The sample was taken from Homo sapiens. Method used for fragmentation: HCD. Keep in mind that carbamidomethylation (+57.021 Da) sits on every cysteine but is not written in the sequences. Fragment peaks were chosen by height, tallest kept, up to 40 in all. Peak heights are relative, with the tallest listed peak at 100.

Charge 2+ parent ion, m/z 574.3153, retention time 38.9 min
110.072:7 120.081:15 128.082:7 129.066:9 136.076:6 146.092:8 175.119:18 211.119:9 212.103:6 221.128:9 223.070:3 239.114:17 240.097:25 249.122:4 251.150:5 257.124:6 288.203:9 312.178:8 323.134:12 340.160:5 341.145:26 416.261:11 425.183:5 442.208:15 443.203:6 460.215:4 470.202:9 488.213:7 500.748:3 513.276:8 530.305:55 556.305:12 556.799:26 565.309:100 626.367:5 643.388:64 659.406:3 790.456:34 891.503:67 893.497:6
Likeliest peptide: QQTFLNQLR
Match probability: 99%
Precursor error: +1.3 ppm
Explained intensity: 74%
Cleavages seen: 7 of 8
Measured neutral mass: 1146.616 Da
Fragment annotation: Imm-F at 120.081; y1 at 175.119; int TF-CO at 221.128; b2-H2O at 239.114; b2-NH3 at 240.097; int TF at 249.122; b2 at 257.124; y2 at 288.203; b3-H2O at 340.160; b3-NH3 at 341.145; y3 at 416.261; b4-NH3 at 488.213; y4-NH3 at 513.276; y4 at 530.305; prec-H2O++ at 565.309; y5-NH3 at 626.367; y5 at 643.388; y6 at 790.456; y7 at 891.503